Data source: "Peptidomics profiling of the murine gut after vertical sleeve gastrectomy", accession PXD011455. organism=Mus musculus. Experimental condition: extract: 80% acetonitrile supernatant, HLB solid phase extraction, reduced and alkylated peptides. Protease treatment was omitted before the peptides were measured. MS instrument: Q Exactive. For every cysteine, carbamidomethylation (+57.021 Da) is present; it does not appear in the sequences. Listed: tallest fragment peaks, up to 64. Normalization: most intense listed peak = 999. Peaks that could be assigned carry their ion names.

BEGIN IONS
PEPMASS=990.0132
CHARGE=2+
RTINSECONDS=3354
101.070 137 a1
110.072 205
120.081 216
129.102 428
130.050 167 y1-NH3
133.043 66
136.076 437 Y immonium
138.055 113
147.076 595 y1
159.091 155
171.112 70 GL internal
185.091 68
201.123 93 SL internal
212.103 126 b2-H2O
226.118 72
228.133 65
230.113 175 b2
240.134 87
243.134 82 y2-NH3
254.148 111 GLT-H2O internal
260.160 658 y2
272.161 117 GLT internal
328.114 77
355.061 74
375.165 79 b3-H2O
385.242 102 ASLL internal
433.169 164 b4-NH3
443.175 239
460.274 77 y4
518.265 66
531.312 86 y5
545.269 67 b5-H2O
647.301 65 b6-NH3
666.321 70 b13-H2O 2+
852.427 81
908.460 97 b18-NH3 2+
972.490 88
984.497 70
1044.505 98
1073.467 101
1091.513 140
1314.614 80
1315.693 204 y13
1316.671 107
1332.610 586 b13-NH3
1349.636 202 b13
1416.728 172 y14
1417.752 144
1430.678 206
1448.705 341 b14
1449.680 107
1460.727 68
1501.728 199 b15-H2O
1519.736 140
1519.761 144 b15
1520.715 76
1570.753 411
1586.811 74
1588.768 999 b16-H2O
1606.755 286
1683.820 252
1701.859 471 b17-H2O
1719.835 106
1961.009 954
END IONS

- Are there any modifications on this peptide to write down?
  No modifications to list.

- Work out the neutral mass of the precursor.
  The m/z less the proton mass (1.00728), all multiplied by 2, is 1978.012 Da.

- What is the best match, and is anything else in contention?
  QTYGLTGSQDRAAVASLLQ
Reliability: near certain, 99%
Close rivals: nothing close

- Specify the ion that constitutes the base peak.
  The peak at m/z 1588.768 is b16-H2O: the first 16 residues (QTYGLTGSQDRAAVAS), charge 1+ after loss of water.

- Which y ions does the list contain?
  y1, y2, y4, y5, y13 and y14.

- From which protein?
  Ubiquitin-like modifier-activating enzyme 1 (Uba1, Q02053), residues 774 to 792.